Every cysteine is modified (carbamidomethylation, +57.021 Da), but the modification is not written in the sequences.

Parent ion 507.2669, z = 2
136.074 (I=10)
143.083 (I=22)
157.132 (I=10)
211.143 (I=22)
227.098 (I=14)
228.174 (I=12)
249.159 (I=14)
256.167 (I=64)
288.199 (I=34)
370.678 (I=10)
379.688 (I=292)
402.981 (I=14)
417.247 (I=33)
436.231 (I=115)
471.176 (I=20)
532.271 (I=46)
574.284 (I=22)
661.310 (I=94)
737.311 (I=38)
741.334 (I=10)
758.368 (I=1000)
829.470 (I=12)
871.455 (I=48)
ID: AALPEDELR
Reliability: 99%
Runners-up: n/a
Mods: none
Molecular formula: C43H72N12O16
Matched intensity: 93%
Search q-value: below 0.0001
Measured neutral mass: 1012.519 Da
Labelled peaks: 288.199 is y2, 417.247 is y3, 532.271 is y4, 661.310 is y5, 758.368 is y6, 379.688 is y6^2+, 871.455 is y7, 436.231 is y7^2+, 143.083 is b2, 256.167 is b3, 741.334 is y6-17, 370.678 is y6-18^2+, 228.174 is a3, 211.143 is LP internal, 471.176 is PEDE internal

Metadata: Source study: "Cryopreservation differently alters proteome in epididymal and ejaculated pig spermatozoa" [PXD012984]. Biological source: Sus scrofa domesticus. Sample conditions: material: spermatozoa. The protease used was trypsin. MS used: TripleTOF 5600.